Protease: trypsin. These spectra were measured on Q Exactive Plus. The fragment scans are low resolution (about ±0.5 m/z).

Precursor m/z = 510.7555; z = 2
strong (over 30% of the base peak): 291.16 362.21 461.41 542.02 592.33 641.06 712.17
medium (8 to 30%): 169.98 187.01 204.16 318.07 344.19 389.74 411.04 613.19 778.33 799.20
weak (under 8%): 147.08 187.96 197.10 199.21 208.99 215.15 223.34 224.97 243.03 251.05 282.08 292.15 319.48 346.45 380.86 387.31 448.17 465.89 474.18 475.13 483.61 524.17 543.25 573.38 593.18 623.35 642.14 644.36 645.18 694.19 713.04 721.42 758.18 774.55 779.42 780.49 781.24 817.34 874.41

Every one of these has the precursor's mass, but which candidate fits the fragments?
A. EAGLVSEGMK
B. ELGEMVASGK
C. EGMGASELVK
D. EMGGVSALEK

Option: B; peptide: ELGEMVASGK. Compare the matched b and y ions: 3 for A, 12 for B, 4 for C and 5 for D.

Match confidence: very strong
Fragment matches: {"y1": 147.08, "y2": 204.16, "y3": 291.16, "y4": 362.21, "y5": 461.41, "y6": 592.33, "y7": 721.42, "y8": 778.33, "y8++": 389.74, "b2": 243.03, "b8": 817.34, "y4-H2O": 344.19, "b3-H2O": 282.08, "a2": 215.15, "y6 isotope": 593.18, "y8 isotope": 779.42}